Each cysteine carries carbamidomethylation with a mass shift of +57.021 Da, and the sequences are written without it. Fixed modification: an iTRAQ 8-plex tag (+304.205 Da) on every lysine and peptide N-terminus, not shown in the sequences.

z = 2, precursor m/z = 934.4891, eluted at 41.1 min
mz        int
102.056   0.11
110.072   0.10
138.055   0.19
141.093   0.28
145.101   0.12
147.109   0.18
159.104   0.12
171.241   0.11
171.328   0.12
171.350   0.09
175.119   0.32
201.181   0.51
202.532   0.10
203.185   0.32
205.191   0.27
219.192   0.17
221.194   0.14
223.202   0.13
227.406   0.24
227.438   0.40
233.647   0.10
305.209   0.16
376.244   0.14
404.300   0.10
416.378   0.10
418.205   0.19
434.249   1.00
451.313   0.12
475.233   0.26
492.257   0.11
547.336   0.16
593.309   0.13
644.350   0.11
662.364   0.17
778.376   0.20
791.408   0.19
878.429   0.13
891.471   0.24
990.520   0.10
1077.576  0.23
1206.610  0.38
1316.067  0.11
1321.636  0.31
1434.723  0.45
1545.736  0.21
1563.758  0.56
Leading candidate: EIDESVLGQTGPYR (confidence 99%)
Molecular formula: C74[13C]7H130N21[15N]O28; Calculated monoisotopic mass: 1866.9630 Da; Mass error: +0.3 ppm; Intensity explained: 48%; Backbone bonds with an ion: 10 of 13; Observed mass: 1866.964 Da
Annotation: 434.249 b1; 1434.723 y13; 1206.610 y11; 175.119 y1; 1321.636 y12; 475.233 y4-NH3; 891.471 y8; 1077.576 y10; 778.376 y7; 418.205 y3-NH3; 791.408 b4; 662.364 b3; 547.336 b2; 878.429 b5; 593.309 y5; 102.056 immonium E; 492.257 y4; 644.350 b3-H2O; 990.520 y9

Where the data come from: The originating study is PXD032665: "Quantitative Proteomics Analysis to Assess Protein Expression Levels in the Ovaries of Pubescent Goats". Sample: Capra hircus. Sample details: strain: Anhui white goat; material: ovary; itraq mix: prepubertal and pubertal ovaries. Protein digestion was performed with trypsin. Tandem mass spectra were obtained on Q Exactive HF.